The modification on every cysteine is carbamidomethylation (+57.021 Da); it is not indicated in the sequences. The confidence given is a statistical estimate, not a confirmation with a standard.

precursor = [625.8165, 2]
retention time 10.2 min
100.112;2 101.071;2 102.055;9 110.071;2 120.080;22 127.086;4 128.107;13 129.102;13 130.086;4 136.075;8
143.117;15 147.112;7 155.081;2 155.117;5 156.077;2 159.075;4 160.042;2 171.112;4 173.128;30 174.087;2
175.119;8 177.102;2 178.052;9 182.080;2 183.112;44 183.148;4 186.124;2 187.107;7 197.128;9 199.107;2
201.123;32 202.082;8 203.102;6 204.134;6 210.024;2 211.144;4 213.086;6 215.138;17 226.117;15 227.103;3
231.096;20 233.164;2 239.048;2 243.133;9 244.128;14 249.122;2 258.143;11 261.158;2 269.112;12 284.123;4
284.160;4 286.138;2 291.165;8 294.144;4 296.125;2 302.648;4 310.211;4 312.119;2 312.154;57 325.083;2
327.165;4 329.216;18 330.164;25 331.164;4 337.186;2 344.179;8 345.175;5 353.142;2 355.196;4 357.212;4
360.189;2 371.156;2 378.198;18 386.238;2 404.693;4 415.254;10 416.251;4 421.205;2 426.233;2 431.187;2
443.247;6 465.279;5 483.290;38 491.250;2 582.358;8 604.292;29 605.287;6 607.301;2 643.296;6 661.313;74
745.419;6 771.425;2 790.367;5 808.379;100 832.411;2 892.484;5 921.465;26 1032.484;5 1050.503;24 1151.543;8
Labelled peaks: 147.11 (y1+ +K) | 204.13 (y2+ +G) | 291.17 (y3+ +S) | 378.20 (y4+ +S) | 604.29 (y6+ +PE) | 302.65 (y6++) | 661.31 (y7+ +G) | 331.16 (y7++) | 808.38 (y8+ +F) | 404.69 (y8++) | 921.47 (y9+ +I) | 1050.50 (y10+ +E) | 1151.54 (y11+ +T) | 201.12 (b2+ +VT) | 330.16 (b3+ +E) | 443.25 (b4+ +I) | 129.10 (y1-H2O+) | 130.09 (y1-NH3+) | 186.12 (y2-H2O+) | 187.11 (y2-NH3+) | 360.19 (y4-H2O+) | 643.30 (y7-H2O+) | 790.37 (y8-H2O+) | 1032.48 (y10-H2O+) | 183.11 (b2-H2O+) | 312.15 (b3-H2O+) | 173.13 (a2+) | 415.25 (a4+) | 127.09 (int GP-CO) | 155.08 (int GP) | 199.11 (int PE-CO) | 203.10 (int TE-CO) | 213.09 (int TE-H2O) | 215.14 (int EI-CO) | 227.10 (int PE) | 231.10 (int TE) | 233.16 (int IF-CO) | 243.13 (int EI) | 261.16 (int IF) | 284.12 (int GPE) | 344.18 (int TEI) | 371.16 (int GPES) | 431.19 (int FGPE) | 491.25 (int TEIF) | 102.06 (E immonium) | 120.08 (F immonium)
Candidate: VTEIFGPESSGK
P(correct): 99%
Modifications: none
Elemental formula: C55H87N13O20
Monoisotopic mass: 1249.6190 Da
Error: -0.5 ppm
Bond coverage: 10 of 11
Protein: Mitochondrial DNA repair protein recA homolog (recA, Q75JL2)
Residues: 142-153
Measured neutral mass: 1249.618 Da

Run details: Organisms in this study: Dictyostelium discoideum and Salmonella enterica subsp. enterica serovar Typhimurium str. 14028S. Conditions of this sample: fraction: gel slice 6. Digestion: trypsin. Mass spectrometer Q Exactive, fragmentation HCD.